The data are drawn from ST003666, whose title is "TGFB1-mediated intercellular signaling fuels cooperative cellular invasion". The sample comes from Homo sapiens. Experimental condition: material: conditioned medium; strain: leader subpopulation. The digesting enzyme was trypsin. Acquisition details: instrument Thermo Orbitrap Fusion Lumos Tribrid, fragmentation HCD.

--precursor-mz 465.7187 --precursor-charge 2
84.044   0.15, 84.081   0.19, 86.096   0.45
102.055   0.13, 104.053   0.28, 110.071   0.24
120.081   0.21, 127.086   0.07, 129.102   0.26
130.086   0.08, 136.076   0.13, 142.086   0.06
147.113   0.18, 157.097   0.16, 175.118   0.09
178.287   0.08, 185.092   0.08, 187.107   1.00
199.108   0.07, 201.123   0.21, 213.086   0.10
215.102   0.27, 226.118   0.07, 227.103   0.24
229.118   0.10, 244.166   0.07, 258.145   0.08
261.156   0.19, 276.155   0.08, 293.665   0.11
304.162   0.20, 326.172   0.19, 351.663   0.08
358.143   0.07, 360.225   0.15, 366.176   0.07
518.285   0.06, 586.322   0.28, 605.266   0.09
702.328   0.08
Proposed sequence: VEPWDER 0.85; alternatively something else 0.15
PTMs: none | Molecular formula: C41H59N11O14 | Mass error: -1.6 ppm | Intensity explained: 20% | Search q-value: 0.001 | Organism: Homo sapiens | Neutral mass: 929.423 Da | Cleavage: one end was not made by the enzyme
Peaks accounted for:
m/z 175.118: y1
m/z 304.162: y2
m/z 605.266: y4
m/z 702.328: y5
m/z 351.663: y5²⁺
m/z 229.118: b2
m/z 326.172: b3
m/z 201.123: a2
m/z 84.044: imm E-H2O
m/z 102.055: imm E